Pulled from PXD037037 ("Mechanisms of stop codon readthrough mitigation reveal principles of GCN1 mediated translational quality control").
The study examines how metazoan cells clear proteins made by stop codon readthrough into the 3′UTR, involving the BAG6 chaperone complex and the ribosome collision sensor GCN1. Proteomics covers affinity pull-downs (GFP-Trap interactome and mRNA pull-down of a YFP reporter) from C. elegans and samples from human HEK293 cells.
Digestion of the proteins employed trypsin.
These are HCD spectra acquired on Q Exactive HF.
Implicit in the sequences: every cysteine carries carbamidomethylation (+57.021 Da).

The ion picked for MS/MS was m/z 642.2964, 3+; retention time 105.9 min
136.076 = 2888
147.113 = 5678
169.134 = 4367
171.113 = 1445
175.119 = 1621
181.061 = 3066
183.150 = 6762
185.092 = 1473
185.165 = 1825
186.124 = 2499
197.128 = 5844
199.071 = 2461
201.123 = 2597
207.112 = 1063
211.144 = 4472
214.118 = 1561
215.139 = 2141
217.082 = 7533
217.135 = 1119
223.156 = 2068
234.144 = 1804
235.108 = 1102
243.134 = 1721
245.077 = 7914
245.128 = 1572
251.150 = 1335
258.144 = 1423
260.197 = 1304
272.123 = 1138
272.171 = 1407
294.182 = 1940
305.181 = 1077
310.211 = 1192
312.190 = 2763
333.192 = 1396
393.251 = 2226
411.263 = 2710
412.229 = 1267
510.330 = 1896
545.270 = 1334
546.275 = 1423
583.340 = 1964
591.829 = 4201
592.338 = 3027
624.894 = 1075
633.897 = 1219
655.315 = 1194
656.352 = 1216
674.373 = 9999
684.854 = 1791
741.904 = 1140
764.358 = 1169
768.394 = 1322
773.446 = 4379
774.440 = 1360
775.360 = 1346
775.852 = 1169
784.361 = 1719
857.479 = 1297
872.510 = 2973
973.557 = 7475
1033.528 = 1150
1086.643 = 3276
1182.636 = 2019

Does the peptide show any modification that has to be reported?
None.

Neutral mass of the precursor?
From (m/z − 1.00728) × 3 we get 1923.867 Da.

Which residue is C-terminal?
K, that is, lysine.

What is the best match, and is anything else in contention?
DELEEFEHQLQDHQK
Conf.: almost certain, 99%
Other contenders: none

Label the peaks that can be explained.
  147.113 y1
  412.229 y3
  655.315 y5
  768.394 y6
  1033.528 y8
  784.361 y12++
  245.077 b2
  258.144 y2-NH3
  775.360 y12-H2O++
  775.852 y12-NH3++
  217.082 a2

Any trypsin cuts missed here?
Count: 0.

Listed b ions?
b2.

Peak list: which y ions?
y1, y3, y5, y6, y8 and y12.

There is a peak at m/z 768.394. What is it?
The signal at m/z 768.394 is annotated y6: the last 6 residues (LQDHQK), charge 1+.